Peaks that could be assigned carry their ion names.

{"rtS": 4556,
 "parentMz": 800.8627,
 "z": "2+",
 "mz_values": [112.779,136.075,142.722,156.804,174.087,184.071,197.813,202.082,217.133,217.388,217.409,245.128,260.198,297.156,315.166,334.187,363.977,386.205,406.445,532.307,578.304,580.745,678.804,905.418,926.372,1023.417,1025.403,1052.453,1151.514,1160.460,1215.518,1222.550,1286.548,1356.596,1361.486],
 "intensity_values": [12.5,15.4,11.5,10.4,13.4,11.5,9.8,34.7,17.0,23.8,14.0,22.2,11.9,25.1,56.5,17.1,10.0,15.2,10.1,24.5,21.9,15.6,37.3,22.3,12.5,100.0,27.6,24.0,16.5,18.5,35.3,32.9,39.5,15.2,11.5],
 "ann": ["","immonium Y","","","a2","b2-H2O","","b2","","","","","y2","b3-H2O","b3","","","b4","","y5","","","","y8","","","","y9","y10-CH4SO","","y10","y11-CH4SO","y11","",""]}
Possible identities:
  NSIAYM[Oxidation]DEETGNLK [0.99]
Modified residues: oxidation on M6
Error: +1.4 ppm
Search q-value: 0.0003
Source protein: Collagen alpha-2(I) chain (COL1A2, P08123)
Species: Homo sapiens
Neutral mass: 1599.711 Da
Residues whose order the peaks leave open: N1-S2, D7-E9, T10-N12, L13-K14

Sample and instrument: Sample organism: Homo sapiens. Recorded for this sample: material: wound fluid; clinical group: fingertip amputation wound; treatment: silicone finger cap. Proteolysis: trypsin. Instrument | Q Exactive HF.